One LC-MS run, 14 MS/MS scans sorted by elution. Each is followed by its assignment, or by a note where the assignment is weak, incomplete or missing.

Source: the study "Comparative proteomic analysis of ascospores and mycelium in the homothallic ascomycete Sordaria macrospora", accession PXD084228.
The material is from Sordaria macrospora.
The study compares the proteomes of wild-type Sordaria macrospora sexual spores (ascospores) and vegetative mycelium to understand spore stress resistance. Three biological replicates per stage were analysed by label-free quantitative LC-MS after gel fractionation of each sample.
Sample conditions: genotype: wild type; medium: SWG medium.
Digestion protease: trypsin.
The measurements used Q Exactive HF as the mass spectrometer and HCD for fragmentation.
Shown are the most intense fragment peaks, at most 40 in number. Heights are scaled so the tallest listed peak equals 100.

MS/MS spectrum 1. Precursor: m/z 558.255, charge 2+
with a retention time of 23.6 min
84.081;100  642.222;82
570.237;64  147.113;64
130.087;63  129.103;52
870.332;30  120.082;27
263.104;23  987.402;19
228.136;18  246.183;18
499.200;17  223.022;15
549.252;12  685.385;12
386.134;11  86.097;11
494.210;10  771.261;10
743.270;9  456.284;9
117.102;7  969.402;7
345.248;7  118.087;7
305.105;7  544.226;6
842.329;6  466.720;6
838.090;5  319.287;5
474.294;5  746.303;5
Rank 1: VQFGGDEVVK with a calcium ion in place of two protons (+37.947 Da); the site is not settled
Est. probability: 0.90
Interpreted peaks: 84.081 [Imm-K-17], 642.222 [b6], 147.113 [y1], 130.087 [y1-17], 129.103 [y1-18], 870.332 [b8], 120.082 [Imm-F], 228.136 [b2], 246.183 [y2], 549.252 [precursor-18^2], 771.261 [b7], 743.270 [a7], 456.284 [y4-18], 969.402 [b9], 345.248 [y3], 474.294 [y4]

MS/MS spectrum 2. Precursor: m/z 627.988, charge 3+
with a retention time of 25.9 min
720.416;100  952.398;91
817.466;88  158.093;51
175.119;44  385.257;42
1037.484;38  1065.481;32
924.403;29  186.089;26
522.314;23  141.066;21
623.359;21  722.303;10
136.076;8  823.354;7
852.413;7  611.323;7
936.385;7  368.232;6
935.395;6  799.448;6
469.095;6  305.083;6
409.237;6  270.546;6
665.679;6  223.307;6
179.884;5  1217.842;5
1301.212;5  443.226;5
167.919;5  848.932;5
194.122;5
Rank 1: NATDVAQTELPPTHPIR with a sodium ion in place of a proton (+21.982 Da) (unlocalised)
Est. probability: 0.90
Protein: 14-3-3 domain-containing protein (SMACR_00625, A0A8S8ZRF9)
Interpreted peaks: 720.416 [y6], 952.398 [b9], 817.466 [y7], 158.093 [a2], 175.119 [y1], 385.257 [y3], 1037.484 [a10], 1065.481 [b10], 924.403 [a9], 186.089 [b2], 522.314 [y4], 623.359 [y5], 722.303 [b7], 823.354 [b8], 368.232 [y3-17], 799.448 [y7-18], 409.237 [y7^2], 848.932 [y15^2]

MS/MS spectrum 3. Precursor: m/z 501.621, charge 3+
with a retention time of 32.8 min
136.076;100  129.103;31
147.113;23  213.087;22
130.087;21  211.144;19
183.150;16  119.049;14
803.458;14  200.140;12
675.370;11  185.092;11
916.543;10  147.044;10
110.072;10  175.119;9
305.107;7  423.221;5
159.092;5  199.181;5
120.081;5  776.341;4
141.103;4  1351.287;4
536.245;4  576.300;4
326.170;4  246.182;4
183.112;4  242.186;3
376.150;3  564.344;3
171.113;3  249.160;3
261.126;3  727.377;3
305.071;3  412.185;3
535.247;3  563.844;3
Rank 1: YPDPLIKVNDTVK selected as M+1
Est. probability: 0.90
Monoisotopic mass: 1500.8188 Da | Protein: 40S ribosomal protein S4 (SMACR_05267, A0A8S9A292)
Interpreted peaks: 136.076 [Imm-Y], 129.103 [y1-18], 147.113 [y1], 213.087 [int(PD)], 130.087 [y1-17], 211.144 [int(PL)], 183.150 [int(PL-28)], 803.458 [y7], 675.370 [y6], 185.092 [int(PD-28)], 916.543 [y8], 423.221 [int(PDPL)], 576.300 [y5], 326.170 [int(DPL)], 246.182 [y2], 242.186 [int(IK)], 376.150 [b3], 564.344 [y10^2 iso1], 261.126 [b2], 563.844 [y10^2]

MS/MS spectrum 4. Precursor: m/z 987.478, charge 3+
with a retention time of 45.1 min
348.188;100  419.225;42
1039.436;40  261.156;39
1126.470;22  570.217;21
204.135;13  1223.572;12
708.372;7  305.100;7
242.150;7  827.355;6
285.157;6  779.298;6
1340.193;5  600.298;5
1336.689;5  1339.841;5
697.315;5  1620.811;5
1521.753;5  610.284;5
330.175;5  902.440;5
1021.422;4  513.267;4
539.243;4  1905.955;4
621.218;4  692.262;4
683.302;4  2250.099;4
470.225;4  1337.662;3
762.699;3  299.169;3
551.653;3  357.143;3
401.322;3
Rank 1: LQTDHIGHTGYINAVTISPDGSLC[Trioxidation]ASGGK
Est. probability: 0.90
Monoisotopic mass: 2959.3982 Da | Protein: Guanine nucleotide-binding protein subunit beta-like protein (SMACR_07639, A0A8S9A073)
Interpreted peaks: 348.188 [y4], 419.225 [y5], 1039.436 [y11], 261.156 [y3], 1126.470 [y12], 570.217 [y6], 204.135 [y2], 1223.572 [b11], 708.372 [b6], 242.150 [b2], 827.355 [y9], 285.157 [int(NAV)], 1620.811 [b15], 1521.753 [b14], 330.175 [y4-18], 902.440 [b8], 1021.422 [y11-18], 621.218 [int(PDGSLC[Trioxidation])], 683.302 [y7], 470.225 [int(PDGSL)], 299.169 [int(INA)], 357.143 [int(SPDG)]

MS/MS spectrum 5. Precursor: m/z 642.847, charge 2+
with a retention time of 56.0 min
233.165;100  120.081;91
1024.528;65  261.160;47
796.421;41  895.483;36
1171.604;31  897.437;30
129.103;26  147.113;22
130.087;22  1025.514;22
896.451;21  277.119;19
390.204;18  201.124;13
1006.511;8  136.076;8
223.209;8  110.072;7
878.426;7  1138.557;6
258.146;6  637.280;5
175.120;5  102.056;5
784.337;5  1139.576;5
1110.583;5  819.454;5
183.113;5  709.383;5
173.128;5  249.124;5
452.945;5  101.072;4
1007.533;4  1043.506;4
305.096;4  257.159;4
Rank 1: IFEVSLADLQK, carrying a sodium ion in place of a proton (+21.982 Da) at an undetermined site
Est. probability: 0.90
Protein: Small ribosomal subunit protein eS1 (RPS1, A0A8S8ZXF1)
Interpreted peaks: 233.165 [a2], 120.081 [Imm-F], 1024.528 [y9], 261.160 [b2], 796.421 [y7], 895.483 [y8], 1171.604 [y10], 897.437 [b8], 129.103 [y1-18], 147.113 [y1], 130.087 [y1-17], 277.119 [int(FE)], 390.204 [b3], 201.124 [int(SL)], 1006.511 [y9-18], 258.146 [y2-17], 102.056 [Imm-E], 183.113 [int(SL-18)], 709.383 [y6], 173.128 [int(SL-28)], 249.124 [int(FE-28)], 101.072 [Imm-Q], 257.159 [y2-18]

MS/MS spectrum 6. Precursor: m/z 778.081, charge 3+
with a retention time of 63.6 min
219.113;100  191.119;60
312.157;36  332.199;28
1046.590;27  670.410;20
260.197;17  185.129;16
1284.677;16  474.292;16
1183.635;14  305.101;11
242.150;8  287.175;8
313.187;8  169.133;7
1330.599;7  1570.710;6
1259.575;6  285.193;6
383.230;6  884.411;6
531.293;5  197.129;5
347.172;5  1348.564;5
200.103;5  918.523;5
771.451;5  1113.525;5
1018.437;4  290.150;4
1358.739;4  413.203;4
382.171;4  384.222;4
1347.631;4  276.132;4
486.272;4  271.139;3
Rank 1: FALAGALGC[Carbamidomethyl]SVTHGAFTPVDVIK selected as M+1
Est. probability: 0.99
Monoisotopic mass: 2330.2093 Da | Protein: Mitochondrial phosphate carrier protein (SMACR_01187, A0A8S8ZVT5)
Interpreted peaks: 219.113 [b2], 191.119 [a2], 312.157 [int(PVD)], 332.199 [b3], 1046.590 [y10], 670.410 [y6], 260.197 [y2], 185.129 [int(AL)], 1284.677 [y12], 474.292 [y4], 1183.635 [y11], 242.150 [int(LAG)], 313.187 [int(ALAG)], 169.133 [int(PV-28)], 531.293 [b6], 197.129 [int(PV)], 200.103 [int(AGA)], 918.523 [y8], 771.451 [y7], 413.203 [int(TPVD)], 276.132 [int(GAF)], 486.272 [y9-18^2]

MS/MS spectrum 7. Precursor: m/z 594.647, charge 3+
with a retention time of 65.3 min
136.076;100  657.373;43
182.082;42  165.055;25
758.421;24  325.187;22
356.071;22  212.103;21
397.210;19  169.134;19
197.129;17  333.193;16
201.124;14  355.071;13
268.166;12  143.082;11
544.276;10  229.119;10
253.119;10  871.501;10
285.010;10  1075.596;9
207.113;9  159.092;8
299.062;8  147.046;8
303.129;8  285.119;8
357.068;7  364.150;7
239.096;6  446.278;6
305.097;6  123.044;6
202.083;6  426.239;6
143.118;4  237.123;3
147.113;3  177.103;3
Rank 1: AAVSNTYGFLTPNLWK
Est. probability: 0.99
Monoisotopic mass: 1780.9148 Da | Protein: Small ribosomal subunit protein uS5 (SMACR_07419, A0A8S8ZMB3)
Interpreted peaks: 136.076 [Imm-Y], 657.373 [y5], 758.421 [y6], 325.187 [int(PNL)], 212.103 [int(PN)], 333.193 [y2], 143.082 [b2], 544.276 [b6], 871.501 [y7], 1075.596 [y9], 159.092 [Imm-W], 303.129 [int(SNT)], 285.119 [int(SNT-18)], 446.278 [y3], 202.083 [int(SN)], 426.239 [int(LTPN)], 147.113 [y1]

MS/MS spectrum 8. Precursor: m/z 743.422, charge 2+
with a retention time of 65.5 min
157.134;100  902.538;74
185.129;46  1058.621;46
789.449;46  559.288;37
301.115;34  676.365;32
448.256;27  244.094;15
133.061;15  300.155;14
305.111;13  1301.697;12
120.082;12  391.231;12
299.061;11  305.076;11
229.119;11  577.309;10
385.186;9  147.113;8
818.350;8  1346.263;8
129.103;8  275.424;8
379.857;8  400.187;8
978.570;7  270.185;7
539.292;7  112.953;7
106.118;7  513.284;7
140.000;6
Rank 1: ALDQGVLLVT[Formyl]GPFK
Est. probability: 0.90
Monoisotopic mass: 1484.8239 Da
Interpreted peaks: 157.134 [a2], 902.538 [y8], 185.129 [b2], 1058.621 [y10], 789.449 [y7], 559.288 [y5-18], 301.115 [int(DQG)], 676.365 [y6], 448.256 [y4], 244.094 [int(DQ)], 300.155 [b3], 1301.697 [y12], 120.082 [Imm-F], 391.231 [y3], 229.119 [int(LD)], 147.113 [y1], 129.103 [y1-18]

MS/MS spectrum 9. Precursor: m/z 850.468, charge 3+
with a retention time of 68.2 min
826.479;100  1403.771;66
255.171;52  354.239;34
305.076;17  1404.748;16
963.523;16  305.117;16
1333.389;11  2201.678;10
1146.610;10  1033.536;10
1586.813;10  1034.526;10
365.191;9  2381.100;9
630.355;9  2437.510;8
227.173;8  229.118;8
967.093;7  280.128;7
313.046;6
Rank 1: [Formyl]-LLVEEGLNHLPTIEHPVTTPVGR
Est. probability: 0.40
Not ruled out: anything else 0.60
Interpreted peaks: 826.479 [y8], 1403.771 [y13], 255.171 [b2], 354.239 [b3], 963.523 [y9], 1146.610 [b10], 1033.536 [b9], 1586.813 [b14], 365.191 [int(LNH)], 630.355 [y6], 227.173 [a2], 229.118 [int(VE)]

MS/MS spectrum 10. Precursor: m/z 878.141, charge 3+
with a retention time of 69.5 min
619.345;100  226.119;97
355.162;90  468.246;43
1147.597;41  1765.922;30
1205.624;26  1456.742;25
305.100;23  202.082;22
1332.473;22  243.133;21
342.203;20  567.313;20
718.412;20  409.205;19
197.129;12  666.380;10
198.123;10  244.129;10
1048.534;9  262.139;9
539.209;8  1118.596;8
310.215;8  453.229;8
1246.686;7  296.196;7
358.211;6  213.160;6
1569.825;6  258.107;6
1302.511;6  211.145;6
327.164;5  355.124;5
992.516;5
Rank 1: SNPQELVVPVIGGHSGETIVPLFS[Formyl]K
Est. probability: 0.40
Not ruled out: anything else 0.60
Interpreted peaks: 619.345 [y5], 355.162 [int(PQE)], 468.246 [int(PQEL)], 1765.922 [y17], 1205.624 [y11], 1456.742 [y14], 202.082 [b2], 342.203 [int(ELV)], 567.313 [int(PQELV)], 718.412 [y6], 409.205 [y3], 666.380 [int(PQELVV)], 244.129 [y2-18], 262.139 [y2], 539.209 [b5-17], 1118.596 [y10], 296.196 [int(VVP)], 358.211 [int(PLF)], 1569.825 [y15]

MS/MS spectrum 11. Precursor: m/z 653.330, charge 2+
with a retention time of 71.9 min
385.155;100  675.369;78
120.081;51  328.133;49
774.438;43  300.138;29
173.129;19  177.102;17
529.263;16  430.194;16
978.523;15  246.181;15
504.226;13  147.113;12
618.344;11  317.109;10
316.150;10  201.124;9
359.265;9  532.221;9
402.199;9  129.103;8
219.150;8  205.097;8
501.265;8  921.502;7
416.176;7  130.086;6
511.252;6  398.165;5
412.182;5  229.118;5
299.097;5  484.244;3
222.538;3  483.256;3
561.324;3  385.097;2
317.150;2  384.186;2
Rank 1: C[Pyro-carbamidomethyl]AIGFVGGSDLVK
Est. probability: 0.70
Not ruled out: anything else 0.30
Interpreted peaks: 385.155 [b4], 675.369 [y7], 120.081 [Imm-F], 328.133 [b3], 774.438 [y8], 300.138 [a3], 177.102 [int(GF-28)], 978.523 [y10], 246.181 [y2], 504.226 [a5], 147.113 [y1], 618.344 [y6], 317.109 [int(GGSD)], 316.150 [int(SDL)], 201.124 [int(DL-28)], 359.265 [y3], 532.221 [b5], 129.103 [y1-18], 205.097 [int(GF)], 921.502 [y9], 130.086 [y1-17], 229.118 [int(DL)], 561.324 [y5]

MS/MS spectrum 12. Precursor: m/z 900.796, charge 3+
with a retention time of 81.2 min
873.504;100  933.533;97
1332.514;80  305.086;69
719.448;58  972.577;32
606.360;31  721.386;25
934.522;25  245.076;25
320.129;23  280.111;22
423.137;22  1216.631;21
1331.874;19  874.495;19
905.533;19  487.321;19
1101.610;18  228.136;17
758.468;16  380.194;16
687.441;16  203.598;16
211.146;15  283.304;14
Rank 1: LPPGQLLDVC[Carbamidomethyl]FDGADEVDASLNLIK selected as M+1
Est. probability: 0.90
Monoisotopic mass: 2698.3524 Da | Protein: Ribose-5-phosphate isomerase (SMACR_12866, A0A8S8ZPQ9)
Interpreted peaks: 873.504 [y8], 933.533 [b9], 719.448 [b7], 972.577 [y9], 606.360 [b6], 245.076 [int(DE)], 1216.631 [y11], 487.321 [y4], 1101.610 [y10], 228.136 [int(LN)], 758.468 [y7], 380.194 [int(PPGQ)], 687.441 [y6], 211.146 [b2]

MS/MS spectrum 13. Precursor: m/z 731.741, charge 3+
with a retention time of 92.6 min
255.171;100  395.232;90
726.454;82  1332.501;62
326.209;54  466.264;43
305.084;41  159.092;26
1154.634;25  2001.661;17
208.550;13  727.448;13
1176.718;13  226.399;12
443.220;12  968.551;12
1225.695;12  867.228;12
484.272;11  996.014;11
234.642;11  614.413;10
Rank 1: [Formyl]-ILASALGGGLSAWNQPIEVIR
Est. probability: 0.40
Not ruled out: anything else 0.60
Interpreted peaks: 255.171 [b2], 395.232 [b4-18], 726.454 [y6], 326.209 [b3], 466.264 [b5-18], 159.092 [Imm-W], 1154.634 [y9], 968.551 [b11]

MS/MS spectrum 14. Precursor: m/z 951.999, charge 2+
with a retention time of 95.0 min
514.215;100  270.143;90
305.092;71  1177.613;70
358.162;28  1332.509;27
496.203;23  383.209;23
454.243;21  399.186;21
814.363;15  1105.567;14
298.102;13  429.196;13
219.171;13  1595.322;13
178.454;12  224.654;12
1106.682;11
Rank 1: [Formyl]-QLEDLVPVWAVLDYSK
Est. probability: 0.40
Not ruled out: anything else 0.60
Interpreted peaks: 514.215 [b4], 270.143 [b2], 1177.613 [y10], 358.162 [int(LED)], 496.203 [b4-18], 383.209 [int(PVW)], 454.243 [int(PVWA)], 399.186 [b3]